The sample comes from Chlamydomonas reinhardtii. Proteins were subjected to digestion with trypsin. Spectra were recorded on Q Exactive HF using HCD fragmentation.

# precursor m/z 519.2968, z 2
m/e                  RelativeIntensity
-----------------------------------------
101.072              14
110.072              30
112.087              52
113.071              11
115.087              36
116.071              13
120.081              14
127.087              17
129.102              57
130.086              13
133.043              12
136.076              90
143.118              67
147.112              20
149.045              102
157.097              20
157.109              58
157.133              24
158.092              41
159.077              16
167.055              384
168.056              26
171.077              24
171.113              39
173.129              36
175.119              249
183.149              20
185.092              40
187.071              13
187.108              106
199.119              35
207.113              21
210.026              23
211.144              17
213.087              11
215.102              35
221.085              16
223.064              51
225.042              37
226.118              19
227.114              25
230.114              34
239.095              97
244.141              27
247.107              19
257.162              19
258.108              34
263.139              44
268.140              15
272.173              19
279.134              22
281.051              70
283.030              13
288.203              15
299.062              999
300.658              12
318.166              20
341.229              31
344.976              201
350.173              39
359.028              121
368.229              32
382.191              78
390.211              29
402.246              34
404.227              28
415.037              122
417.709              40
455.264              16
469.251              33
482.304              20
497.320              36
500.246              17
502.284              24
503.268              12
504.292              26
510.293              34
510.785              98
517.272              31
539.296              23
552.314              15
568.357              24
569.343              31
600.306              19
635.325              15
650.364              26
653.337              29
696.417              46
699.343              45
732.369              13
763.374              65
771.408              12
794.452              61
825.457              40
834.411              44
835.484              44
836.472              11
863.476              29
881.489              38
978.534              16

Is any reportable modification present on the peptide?
No, none.

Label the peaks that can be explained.
101.072 -> Q immonium; 112.087 -> R-NH3 immonium; 157.109 -> y_1-H2O; 158.092 -> y_1-NH3; 175.119 -> y_1; 227.114 -> b_2-NH3; 244.141 -> b_2; 288.203 -> y_2; 318.166 -> b_6-H2O 2+; 368.229 -> y_3-NH3; 455.264 -> y_4-NH3; 469.251 -> b_4; 510.293 -> precursor-H2O 2+; 510.785 -> precursor-NH3 2+; 552.314 -> y_5-NH3; 569.343 -> y_5; 635.325 -> b_6-H2O; 653.337 -> b_6; 794.452 -> y_7; 835.484 -> a_8; 863.476 -> b_8; 881.489 -> y_8

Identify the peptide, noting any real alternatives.
RSPQPSPLR
Conf.: 0.99
Alternatives: none close

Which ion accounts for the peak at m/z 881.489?
The identity of the m/z 881.489 peak is y_8: the last 8 residues (SPQPSPLR), charge 1+.

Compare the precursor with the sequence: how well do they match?
Referenced to the computed m/z of 519.2962, the error is +1.2 ppm.

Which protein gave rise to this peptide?
Uncharacterized protein (CHLRE_15g641451v5, A0A2K3CWV5), residues 199 to 207.